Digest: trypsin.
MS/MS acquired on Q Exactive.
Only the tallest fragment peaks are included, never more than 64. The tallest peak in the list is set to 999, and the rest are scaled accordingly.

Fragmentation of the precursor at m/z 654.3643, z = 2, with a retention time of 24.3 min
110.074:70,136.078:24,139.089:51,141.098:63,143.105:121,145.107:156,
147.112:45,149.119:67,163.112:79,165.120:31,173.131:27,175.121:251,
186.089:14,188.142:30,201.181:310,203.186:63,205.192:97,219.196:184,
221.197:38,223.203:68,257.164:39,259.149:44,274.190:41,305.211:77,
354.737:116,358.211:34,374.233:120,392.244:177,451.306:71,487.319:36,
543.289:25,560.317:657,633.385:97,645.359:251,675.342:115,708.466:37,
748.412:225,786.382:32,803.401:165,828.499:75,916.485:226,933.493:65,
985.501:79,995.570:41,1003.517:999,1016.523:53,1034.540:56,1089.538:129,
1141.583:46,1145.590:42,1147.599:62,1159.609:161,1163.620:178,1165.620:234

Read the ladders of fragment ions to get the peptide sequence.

The 2+ precursor ion, m/z 654.3643, has neutral mass 1306.714 Da.

y ladder, starting at 19.018 for water plus a proton, read from the C-terminus:
y1 175.121: +156.103 = R
y2 274.190: +99.069 = V
y 560.317: +286.127 = a gap of unknown composition
y 675.342: +115.025 = D
y 803.401: +128.059 = Q
y 916.485: +113.084 = L/I
Whole peptide (MH+) minus the last y ion: 391.24 = S with the terminal +304.21

Starting from a proton (1.007), the b series reads from the N-terminus:
b1 392.244: +391.237 = S with the terminal +304.21
b3 633.385: +241.141 = a gap that fits L/I + Q (order open)
b4 748.412: +115.027 = D
b6 933.493: +185.081 = a gap that fits A + N, or G + Q (order open)
b7 1034.540: +101.047 = T
Step from the final b ion to the whole peptide (MH+ - H2O): 255.17 = a gap that fits R + V (order open)

Reading, N- to C-terminus: [iTRAQ8plex]-SLQD(185.081 Da)TVR (unresolved stretches are given as masses). I and L are not distinguished.

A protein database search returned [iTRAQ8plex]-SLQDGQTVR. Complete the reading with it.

185.081: GQ, 185.080 by calculation
Peptide mass: 1306.715 Da (calculated).

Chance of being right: 99%
Annotation: 175.121 (y1) | 274.190 (y2) | 560.317 (y5) | 675.342 (y6) | 803.401 (y7) | 916.485 (y8) | 392.244 (b1) | 633.385 (b3) | 748.412 (b4) | 933.493 (b6) | 1034.540 (b7) | 257.164 (y2-NH3) | 358.211 (y3-NH3) | 543.289 (y5-NH3) | 786.382 (y7-NH3) | 487.319 (b2-H2O) | 1016.523 (b7-H2O) | 645.359 (precursor-H2O++) | 305.211 (intact tag)